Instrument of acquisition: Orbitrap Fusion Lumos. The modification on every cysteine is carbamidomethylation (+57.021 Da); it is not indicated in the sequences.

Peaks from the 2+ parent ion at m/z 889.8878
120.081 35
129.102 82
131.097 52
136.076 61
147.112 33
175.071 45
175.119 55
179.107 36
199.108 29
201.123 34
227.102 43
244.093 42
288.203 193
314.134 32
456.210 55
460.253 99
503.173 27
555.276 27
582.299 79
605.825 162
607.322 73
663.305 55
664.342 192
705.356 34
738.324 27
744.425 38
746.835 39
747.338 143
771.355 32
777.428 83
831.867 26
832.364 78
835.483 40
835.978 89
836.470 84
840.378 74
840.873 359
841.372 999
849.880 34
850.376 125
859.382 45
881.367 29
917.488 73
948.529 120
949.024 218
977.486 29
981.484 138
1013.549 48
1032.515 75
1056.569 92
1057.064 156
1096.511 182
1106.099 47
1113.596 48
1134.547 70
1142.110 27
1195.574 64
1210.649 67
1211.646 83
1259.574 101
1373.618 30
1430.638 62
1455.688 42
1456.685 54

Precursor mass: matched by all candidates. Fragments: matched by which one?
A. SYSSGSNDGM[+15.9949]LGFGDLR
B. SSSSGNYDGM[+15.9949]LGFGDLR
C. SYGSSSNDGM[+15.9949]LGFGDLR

SSSSGNYDGM[+15.9949]LGFGDLR, labeled B.

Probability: 0.99
Annotation:
- 120.081: F immonium
- 136.076: Y immonium
- 175.071: b2
- 175.119: y1
- 244.093: b3-H2O
- 288.203: y2
- 460.253: y4
- 503.173: b6-NH3
- 607.322: y5
- 664.342: y6
- 777.428: y7
- 881.367: precursor-NH3 2+
- 917.488: y9-CH4SO
- 981.484: y9
- 1032.515: y10-CH4SO
- 1096.511: y10
- 1195.574: y11-CH4SO
- 1259.574: y11
- 1373.618: y12
- 1430.638: y13